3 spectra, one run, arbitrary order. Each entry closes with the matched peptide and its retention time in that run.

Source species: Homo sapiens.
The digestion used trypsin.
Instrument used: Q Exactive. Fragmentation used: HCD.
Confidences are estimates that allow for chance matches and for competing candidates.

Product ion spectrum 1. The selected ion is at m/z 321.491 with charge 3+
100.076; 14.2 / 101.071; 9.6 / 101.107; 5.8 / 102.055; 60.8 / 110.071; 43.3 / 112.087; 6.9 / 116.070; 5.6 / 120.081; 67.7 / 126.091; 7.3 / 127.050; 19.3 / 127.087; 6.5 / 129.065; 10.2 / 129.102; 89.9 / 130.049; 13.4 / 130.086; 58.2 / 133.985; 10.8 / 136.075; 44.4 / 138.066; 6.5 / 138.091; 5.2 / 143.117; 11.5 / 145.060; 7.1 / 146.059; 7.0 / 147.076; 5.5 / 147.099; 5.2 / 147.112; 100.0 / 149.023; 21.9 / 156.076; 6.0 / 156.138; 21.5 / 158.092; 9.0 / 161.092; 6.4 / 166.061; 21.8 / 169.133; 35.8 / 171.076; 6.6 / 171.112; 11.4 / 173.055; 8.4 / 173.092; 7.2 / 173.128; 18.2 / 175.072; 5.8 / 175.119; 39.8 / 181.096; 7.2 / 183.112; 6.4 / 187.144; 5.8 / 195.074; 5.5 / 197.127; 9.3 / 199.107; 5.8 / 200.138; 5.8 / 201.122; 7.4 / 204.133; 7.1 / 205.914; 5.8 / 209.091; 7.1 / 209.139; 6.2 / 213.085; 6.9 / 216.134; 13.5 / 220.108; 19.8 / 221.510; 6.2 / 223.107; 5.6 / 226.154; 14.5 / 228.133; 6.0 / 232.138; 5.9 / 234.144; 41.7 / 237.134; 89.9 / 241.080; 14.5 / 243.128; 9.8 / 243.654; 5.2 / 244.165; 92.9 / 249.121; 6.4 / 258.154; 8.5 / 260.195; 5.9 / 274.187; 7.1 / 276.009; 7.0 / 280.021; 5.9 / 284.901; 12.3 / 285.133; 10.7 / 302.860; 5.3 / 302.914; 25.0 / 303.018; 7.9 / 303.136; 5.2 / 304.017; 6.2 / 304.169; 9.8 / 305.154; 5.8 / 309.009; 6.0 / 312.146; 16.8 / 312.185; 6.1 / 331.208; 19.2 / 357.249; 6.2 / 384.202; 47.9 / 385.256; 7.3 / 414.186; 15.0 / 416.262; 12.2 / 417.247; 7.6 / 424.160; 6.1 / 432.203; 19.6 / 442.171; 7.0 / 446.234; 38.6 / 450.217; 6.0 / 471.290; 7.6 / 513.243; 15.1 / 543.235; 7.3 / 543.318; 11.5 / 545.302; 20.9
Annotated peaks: 147.112 = y_1 | 234.144 = y_2 | 161.092 = y_3²⁺ | 450.217 = y_4 | 237.134 = b_2 | 384.202 = b_3 | 513.243 = b_4 | 129.102 = y_1-H2O | 130.086 = y_1-NH3 | 216.134 = y_2-H2O | 209.139 = a_2 | 101.107 = immonium K | 102.055 = immonium E | 110.071 = immonium H | 120.081 = immonium F
Peptide: VHFEESSK
Match confidence: high, 99%
RT (min): 9.5

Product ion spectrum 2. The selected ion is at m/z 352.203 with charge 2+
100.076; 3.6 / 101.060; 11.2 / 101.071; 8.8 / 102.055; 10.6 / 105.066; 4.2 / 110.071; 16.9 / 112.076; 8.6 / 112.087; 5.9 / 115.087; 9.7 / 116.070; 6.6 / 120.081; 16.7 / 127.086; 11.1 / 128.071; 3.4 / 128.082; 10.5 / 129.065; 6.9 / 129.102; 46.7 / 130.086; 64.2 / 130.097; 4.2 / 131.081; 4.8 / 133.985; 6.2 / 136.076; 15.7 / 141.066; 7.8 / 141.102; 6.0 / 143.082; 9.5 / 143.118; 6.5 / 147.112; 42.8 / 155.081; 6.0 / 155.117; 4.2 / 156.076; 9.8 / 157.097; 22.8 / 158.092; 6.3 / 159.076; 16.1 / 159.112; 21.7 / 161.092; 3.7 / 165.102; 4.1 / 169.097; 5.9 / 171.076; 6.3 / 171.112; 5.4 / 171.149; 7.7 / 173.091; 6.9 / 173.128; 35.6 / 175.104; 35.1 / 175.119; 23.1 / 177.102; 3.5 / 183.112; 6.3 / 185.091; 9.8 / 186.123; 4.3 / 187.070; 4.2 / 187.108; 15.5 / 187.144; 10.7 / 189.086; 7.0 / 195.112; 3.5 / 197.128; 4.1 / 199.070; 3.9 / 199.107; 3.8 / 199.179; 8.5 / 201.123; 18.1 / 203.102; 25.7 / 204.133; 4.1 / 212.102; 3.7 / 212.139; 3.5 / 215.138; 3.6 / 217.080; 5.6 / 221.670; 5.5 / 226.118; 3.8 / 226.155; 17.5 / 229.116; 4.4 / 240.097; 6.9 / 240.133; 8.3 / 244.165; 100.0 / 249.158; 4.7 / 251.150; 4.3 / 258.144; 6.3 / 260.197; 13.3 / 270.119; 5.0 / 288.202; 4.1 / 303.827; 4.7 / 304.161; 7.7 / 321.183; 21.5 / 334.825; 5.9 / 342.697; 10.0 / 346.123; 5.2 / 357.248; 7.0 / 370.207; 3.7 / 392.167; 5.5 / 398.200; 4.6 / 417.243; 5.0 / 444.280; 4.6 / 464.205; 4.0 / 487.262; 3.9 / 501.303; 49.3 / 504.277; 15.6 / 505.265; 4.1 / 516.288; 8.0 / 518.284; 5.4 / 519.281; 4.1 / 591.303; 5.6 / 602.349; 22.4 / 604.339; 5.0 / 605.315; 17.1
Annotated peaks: 147.112 = y_1 | 244.165 = y_2 | 357.248 = y_3 | 444.280 = y_4 | 501.303 = y_5 | 602.349 = y_6 | 203.102 = b_2 | 129.102 = y_1-H2O | 130.086 = y_1-NH3 | 226.155 = y_2-H2O | 185.091 = b_2-H2O | 240.133 = internal GSL-H2O | 258.144 = internal GSL
Peptide: TTGSLPK
Match confidence: high, 99%
RT (min): 10.2

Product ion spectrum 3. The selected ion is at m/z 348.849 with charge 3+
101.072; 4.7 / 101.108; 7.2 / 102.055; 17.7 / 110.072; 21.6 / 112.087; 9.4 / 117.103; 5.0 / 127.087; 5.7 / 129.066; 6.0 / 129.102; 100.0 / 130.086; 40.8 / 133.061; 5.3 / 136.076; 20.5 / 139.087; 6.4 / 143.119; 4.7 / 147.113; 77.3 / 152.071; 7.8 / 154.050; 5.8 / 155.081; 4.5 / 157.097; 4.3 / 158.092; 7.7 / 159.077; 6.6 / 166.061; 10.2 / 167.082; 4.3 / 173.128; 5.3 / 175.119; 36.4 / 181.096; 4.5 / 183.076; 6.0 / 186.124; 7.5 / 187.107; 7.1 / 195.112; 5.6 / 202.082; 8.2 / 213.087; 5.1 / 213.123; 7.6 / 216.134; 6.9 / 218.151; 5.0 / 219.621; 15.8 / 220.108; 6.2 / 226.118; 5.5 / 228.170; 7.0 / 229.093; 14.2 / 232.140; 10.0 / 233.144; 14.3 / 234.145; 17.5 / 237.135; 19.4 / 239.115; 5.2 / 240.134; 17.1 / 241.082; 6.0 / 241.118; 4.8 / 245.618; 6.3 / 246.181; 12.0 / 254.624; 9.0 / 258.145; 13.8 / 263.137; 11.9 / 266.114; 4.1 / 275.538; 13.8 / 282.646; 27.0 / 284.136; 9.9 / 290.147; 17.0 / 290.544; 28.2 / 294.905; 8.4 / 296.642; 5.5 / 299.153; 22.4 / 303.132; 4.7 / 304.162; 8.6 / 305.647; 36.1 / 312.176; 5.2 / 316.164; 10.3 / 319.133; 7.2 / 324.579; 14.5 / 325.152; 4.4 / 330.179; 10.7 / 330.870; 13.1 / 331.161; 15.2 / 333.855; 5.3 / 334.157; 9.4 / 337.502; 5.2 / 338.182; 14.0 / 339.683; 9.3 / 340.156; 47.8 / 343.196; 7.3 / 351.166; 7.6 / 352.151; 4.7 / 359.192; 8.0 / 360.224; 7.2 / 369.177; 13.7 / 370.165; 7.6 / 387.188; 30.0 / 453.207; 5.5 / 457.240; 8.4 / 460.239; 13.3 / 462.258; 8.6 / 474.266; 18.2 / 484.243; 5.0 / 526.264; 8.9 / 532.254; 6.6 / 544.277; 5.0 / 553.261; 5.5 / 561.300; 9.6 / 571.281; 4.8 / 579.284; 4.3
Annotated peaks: 147.113 = y_1 | 246.181 = y_2 | 360.224 = y_3 | 474.266 = y_4 | 561.300 = y_5 | 263.137 = y_7³⁺ | 258.145 = b_2 | 387.188 = b_3 | 484.243 = b_4 | 129.102 = y_1-H2O | 130.086 = y_1-NH3 | 228.170 = y_2-H2O | 343.196 = y_3-NH3 | 457.240 = y_4-NH3 | 544.277 = y_5-NH3 | 240.134 = b_2-H2O | 241.118 = b_2-NH3 | 369.177 = b_3-H2O | 370.165 = b_3-NH3 | 553.261 = b_5-H2O | 334.157 = b_6-H2O²⁺ | 101.108 = a_1 | 359.192 = a_3 | 102.055 = immonium E
Peptide: KEEPSNNVK
Match confidence: high, 99%
RT (min): 6.9